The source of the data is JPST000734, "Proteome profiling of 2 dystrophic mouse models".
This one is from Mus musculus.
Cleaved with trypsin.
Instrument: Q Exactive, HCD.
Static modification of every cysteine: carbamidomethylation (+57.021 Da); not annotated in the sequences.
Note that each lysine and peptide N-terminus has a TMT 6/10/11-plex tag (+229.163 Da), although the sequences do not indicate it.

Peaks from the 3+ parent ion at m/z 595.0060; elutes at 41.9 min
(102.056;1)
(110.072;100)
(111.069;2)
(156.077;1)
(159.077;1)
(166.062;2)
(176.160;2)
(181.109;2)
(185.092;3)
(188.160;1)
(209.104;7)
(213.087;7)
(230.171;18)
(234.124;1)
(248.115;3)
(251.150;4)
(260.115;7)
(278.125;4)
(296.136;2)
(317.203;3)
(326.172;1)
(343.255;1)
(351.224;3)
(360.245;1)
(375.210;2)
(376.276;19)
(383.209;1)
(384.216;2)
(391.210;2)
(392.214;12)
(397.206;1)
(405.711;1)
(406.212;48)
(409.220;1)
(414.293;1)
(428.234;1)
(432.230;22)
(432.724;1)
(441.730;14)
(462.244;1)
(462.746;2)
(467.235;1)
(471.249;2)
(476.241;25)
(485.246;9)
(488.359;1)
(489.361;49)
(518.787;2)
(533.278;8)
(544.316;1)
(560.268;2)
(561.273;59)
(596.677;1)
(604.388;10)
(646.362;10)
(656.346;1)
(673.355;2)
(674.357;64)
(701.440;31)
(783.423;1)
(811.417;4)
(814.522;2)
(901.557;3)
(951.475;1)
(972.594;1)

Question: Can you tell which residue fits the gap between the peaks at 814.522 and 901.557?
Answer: Peak-to-peak difference 87.035; matches serine (S), residue mass 87.032.

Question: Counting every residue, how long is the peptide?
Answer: The peptide has 12 residues.

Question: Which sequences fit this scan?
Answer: SDEIHASLPDLK (99%)

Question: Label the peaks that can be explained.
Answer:
102.056: imm E
110.072: imm H
159.077: AS internal
181.109: HA-CO internal
185.092: PD-CO internal
209.104: HA internal
213.087: PD internal
230.171: cleaved tag
251.150: IH internal
278.125: HAS-H2O internal
296.136: HAS internal
317.203: b1
326.172: LPD internal
351.224: y4++
376.276: y1
397.206: b5-H2O++
406.212: b5++
409.220: IHAS internal
432.230: b2
432.724: b6-H2O++
441.730: b6++
476.241: b7-H2O++
485.246: b7++
489.361: y2
533.278: a3
561.273: b3
604.388: y3
646.362: a4
656.346: b4-H2O
674.357: b4
701.440: y4
783.423: a5
811.417: b5
814.522: y5
901.557: y6
951.475: b7-H2O
972.594: y7

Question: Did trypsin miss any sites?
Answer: There are none.

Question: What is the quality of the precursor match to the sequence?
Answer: A theoretical m/z of 595.0049 puts the error at +1.8 ppm.

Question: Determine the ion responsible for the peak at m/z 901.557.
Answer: Identity of m/z 901.557: y6 - the last 6 residues (SLPDLK), charge 1+.

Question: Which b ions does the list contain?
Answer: b1, b2, b3, b4, b5, b6 and b7.